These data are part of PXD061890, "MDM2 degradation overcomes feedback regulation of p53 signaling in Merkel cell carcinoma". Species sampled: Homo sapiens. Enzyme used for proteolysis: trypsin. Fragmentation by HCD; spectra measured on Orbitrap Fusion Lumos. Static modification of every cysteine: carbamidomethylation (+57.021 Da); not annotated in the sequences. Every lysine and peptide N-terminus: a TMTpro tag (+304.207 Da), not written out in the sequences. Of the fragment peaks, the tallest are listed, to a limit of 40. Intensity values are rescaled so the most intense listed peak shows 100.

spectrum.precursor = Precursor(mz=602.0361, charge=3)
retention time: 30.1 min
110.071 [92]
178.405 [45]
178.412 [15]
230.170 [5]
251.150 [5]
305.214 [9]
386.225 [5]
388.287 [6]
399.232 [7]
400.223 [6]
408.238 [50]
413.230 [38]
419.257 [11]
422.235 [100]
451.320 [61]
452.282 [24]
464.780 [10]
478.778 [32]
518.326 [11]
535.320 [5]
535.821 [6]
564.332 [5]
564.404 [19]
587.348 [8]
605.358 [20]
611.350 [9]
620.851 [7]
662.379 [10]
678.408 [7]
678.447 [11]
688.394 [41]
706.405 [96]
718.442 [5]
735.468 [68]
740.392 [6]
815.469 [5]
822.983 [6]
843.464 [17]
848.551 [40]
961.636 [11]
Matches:
- NVSTHLIGNIK (99%)
Modifications: only the fixed ones
Error: +0.1 ppm
Share of listed intensity explained: 78%
Bonds covered: 10 of 10
Protein match: KICSTOR complex protein ITFG2 (ITFG2, Q969R8)
Protein positions: 253-263
Precursor neutral mass: 1803.086 Da
Ion assignments: H immonium at 110.071; int(HL) at 251.150; intact tag at 305.214; b5-H2O++ at 413.230; b1+ at 419.257; b5++ at 422.235; y1+ at 451.320; b6++ at 478.778; b2+ at 518.326; b7++ at 535.320; b7++ isotope at 535.821; y2+ at 564.404; b3-H2O+ at 587.348; b3+ at 605.358; b9++ at 620.851; a4+ at 678.408; y3+ at 678.447; b4-H2O+ at 688.394; b4+ at 706.405; y4-NH3+ at 718.442; y4+ at 735.468; a5+ at 815.469; b5+ at 843.464; y5+ at 848.551; y6+ at 961.636